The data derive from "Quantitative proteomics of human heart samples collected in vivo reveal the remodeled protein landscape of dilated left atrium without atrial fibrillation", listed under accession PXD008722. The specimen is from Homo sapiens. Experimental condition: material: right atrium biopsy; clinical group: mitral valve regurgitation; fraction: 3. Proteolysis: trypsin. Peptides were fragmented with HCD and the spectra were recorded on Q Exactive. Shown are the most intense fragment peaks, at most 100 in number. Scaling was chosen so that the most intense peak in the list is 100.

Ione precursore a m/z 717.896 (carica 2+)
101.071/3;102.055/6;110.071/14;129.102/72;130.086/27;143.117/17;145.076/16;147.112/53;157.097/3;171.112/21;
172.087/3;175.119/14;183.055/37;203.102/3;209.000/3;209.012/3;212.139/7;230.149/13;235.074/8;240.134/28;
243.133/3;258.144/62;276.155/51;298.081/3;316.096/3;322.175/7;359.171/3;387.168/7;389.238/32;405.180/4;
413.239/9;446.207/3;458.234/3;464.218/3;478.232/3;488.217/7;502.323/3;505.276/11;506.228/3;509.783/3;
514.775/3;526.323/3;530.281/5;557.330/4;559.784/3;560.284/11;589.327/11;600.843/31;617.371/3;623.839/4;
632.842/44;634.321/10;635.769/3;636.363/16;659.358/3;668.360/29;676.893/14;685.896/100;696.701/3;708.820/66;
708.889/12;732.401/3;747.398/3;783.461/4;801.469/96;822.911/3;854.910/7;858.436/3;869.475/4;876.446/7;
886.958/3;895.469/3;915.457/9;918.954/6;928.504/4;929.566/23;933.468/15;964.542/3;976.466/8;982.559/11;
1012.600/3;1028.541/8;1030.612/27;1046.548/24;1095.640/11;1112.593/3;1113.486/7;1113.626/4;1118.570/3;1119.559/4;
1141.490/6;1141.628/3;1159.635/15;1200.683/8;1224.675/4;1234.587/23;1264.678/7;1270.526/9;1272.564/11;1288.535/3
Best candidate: VASM[Oxidation]TKPTTIIEK
Confidence: high, 99%
Bonds covered: 10 of 12 | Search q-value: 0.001 | Species: Homo sapiens | Precursor neutral mass: 1433.777 Da
Fragment matches: {"147.112": "y1", "276.155": "y2", "389.238": "y3", "502.323": "y4", "801.469": "y7", "929.566": "y8", "1030.612": "y9", "589.327": "y10²⁺", "1264.678": "y11", "632.842": "y11²⁺", "668.360": "y12²⁺", "171.112": "b2", "258.144": "b3", "405.180": "b4", "506.228": "b5", "634.321": "b6", "933.468": "b9", "1046.548": "b10", "1159.635": "b11", "129.102": "y1-H2O", "130.086": "y1-NH3", "783.461": "y7-H2O", "1012.600": "y9-H2O", "557.330": "y10-CH4SO²⁺", "1200.683": "y11-CH4SO", "600.843": "y11-CH4SO²⁺", "623.839": "y11-H2O²⁺", "636.363": "y12-CH4SO²⁺", "659.358": "y12-H2O²⁺", "240.134": "b3-H2O", "387.168": "b4-H2O", "488.217": "b5-H2O", "869.475": "b9-CH4SO", "915.457": "b9-H2O", "458.234": "b9-H2O²⁺", "982.559": "b10-CH4SO", "1028.541": "b10-H2O", "514.775": "b10-H2O²⁺", "1095.640": "b11-CH4SO", "1141.628": "b11-H2O", "1224.675": "b12-CH4SO", "143.117": "a2", "230.149": "a3", "478.232": "a5", "685.896": "p-CH4SO²⁺", "708.889": "p-H2O²⁺", "203.102": "internal-TT", "235.074": "internal-SM[Oxidation]", "243.133": "internal-IE", "413.239": "internal-PTTI", "464.218": "internal-SM[Oxidation]TK", "526.323": "internal-PTTII", "102.055": "imm E"}